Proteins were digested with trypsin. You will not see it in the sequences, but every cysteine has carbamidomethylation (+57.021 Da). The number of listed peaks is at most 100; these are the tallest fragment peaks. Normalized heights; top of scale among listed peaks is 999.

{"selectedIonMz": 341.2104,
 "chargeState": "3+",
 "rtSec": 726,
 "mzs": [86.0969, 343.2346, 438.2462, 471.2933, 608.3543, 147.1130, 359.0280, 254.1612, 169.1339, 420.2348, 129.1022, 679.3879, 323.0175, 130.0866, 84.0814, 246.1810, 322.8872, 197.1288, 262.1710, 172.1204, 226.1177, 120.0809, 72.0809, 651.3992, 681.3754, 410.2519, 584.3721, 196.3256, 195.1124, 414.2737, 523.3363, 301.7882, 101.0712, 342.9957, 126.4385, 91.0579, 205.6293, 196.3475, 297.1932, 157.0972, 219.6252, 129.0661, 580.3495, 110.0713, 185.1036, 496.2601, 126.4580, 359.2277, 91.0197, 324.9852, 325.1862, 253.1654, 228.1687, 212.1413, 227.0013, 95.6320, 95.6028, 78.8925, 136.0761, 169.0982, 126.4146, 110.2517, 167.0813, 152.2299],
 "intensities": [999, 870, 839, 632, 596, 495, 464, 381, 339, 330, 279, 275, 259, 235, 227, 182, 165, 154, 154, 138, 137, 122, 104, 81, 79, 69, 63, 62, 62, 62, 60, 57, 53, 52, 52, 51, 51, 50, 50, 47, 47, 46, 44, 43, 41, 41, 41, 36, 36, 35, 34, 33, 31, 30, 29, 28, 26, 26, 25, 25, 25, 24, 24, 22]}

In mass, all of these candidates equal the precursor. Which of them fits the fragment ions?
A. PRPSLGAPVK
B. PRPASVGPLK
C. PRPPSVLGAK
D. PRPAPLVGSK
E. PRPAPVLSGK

Select A (PRPSLGAPVK).

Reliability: near certain
Assigned peaks:
72.0809,Imm-V
84.0814,Imm-K-NH3
86.0969,Imm-L/I
101.0712,internal GA-CO
129.0661,internal GA
129.1022,y1-H2O
130.0866,y1-NH3
147.1130,y1
169.0982,internal AP
169.1339,internal PV-CO
172.1204,y3++
197.1288,internal PV
219.6252,b4++
226.1177,internal GAP
228.1687,y2-H2O
246.1810,y2
254.1612,b2
325.1862,internal GAPV
343.2346,y3
410.2519,a4
414.2737,y4
420.2348,b4-H2O
438.2462,b4
471.2933,y5
584.3721,y6
608.3543,b6
679.3879,b7